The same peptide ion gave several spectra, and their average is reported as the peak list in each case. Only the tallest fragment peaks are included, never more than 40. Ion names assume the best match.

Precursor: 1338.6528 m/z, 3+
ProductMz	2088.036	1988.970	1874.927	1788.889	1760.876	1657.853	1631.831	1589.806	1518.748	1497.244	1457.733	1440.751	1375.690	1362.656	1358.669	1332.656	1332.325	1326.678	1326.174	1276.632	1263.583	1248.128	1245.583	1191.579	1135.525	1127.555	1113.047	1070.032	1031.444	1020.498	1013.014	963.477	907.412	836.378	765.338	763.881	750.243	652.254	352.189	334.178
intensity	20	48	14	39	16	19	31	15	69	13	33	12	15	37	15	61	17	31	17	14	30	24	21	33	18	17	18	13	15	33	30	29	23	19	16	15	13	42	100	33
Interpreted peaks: y5 at 652.254, b14-H2O^2 at 763.881, y6 at 765.338, y7 at 836.378, y8 at 907.412, b17^2 at 963.477, b18^2 at 1013.014, y9 at 1020.498, b9 at 1031.444, b19^2 at 1070.032, b20^2 at 1127.555, y10 at 1135.525, b11 at 1245.583, y11 at 1263.583, precursor-H2O^3 at 1332.656, b12 at 1358.669, y12 at 1362.656, b13 at 1457.733, y14 at 1518.748, b29^2 at 1589.806, y15 at 1631.831, b15 at 1657.853, y16 at 1760.876, b16 at 1788.889
Candidates:
#1 ELEAAMRDDTILVSIMHVNN(deam)EIGVVQDIAAIGEMC(cam)R 0.80
#2 ELEAAMRDDTILVSIMHVN(deam)NEIGVVQDIAAIGEMC(cam)R 0.20
The fragments leave the site open.
Species: Escherichia coli

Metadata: Organism of origin: Escherichia coli. Peptides were fragmented with HCD.